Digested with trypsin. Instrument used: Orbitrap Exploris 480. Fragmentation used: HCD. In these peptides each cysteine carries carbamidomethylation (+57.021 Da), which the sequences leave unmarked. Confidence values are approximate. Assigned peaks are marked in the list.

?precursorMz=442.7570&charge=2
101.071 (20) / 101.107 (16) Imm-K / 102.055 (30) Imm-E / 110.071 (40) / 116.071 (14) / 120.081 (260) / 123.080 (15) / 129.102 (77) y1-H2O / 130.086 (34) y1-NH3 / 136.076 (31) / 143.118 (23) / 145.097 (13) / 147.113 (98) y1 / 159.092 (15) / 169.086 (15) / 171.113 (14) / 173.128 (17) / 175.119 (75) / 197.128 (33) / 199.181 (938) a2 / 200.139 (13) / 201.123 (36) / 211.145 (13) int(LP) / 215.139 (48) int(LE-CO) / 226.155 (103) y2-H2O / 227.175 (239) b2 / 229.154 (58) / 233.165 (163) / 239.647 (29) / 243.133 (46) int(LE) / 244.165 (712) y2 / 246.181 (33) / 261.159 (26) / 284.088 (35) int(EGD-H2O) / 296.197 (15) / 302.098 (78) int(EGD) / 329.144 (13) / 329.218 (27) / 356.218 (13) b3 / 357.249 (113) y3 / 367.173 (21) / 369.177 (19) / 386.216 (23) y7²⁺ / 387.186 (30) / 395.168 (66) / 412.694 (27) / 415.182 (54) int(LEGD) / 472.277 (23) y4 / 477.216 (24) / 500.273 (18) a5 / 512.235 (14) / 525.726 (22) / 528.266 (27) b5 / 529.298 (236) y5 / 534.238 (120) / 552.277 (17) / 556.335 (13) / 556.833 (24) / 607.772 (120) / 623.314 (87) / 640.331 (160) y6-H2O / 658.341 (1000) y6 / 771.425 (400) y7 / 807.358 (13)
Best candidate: LLEGDLPK (0.99)
Calculated mass: 883.5015 Da; Mass error: -2.3 ppm; Intensity explained: 74%; Backbone bonds with an ion: 7 of 7; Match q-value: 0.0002; Source protein: Beta sliding clamp (dnaN, A0A2A2UPE1); Organism: Streptomyces albidoflavus